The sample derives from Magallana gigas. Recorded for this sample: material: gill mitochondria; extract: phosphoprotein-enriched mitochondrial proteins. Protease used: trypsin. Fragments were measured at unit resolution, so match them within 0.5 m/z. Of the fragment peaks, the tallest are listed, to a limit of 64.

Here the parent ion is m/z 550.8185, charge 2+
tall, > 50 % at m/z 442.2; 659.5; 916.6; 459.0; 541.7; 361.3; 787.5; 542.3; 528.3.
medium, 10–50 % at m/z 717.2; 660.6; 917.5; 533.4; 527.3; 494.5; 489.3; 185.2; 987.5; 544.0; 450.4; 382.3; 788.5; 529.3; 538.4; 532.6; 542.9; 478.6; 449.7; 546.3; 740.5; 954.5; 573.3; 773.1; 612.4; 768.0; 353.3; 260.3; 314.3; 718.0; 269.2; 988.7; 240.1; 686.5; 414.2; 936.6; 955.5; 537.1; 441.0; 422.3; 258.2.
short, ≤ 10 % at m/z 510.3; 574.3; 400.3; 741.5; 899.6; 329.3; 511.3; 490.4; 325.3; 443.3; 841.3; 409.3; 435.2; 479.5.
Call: IAEQIGQTLK
Assignment confidence: very strong, 99%
Modified residues: none | Theoretical neutral mass: 1099.6237 Da | Intensity explained: 58% | Bonds covered: 9 of 9 | Observed mass: 1099.622 Da | Order not fixed by the main ion series: none
Fragment matches: b4+ (442.2) | y6+ (659.5) | y8+ (916.6) | y8++ (459.0) | precursor-H2O++ (541.7) | y3+ (361.3) | y7+ (787.5) | y6+ iso1 (660.6) | y8+ iso1 (917.5) | y9++ (494.5) | y4+ (489.3) | b2+ (185.2) | y9+ (987.5) | y7+ iso1 (788.5) | y5+ (546.3) | b7+ (740.5) | b9+ (954.5) | b6+ (612.4) | y2+ (260.3) | b3+ (314.3) | y9+ iso1 (988.7) | a4+ (414.2) | b9-H2O+ (936.6) | b9+ iso1 (955.5) | b7+ iso1 (741.5) | y8-NH3+ (899.6) | y4+ iso1 (490.4) | b4+ iso1 (443.3)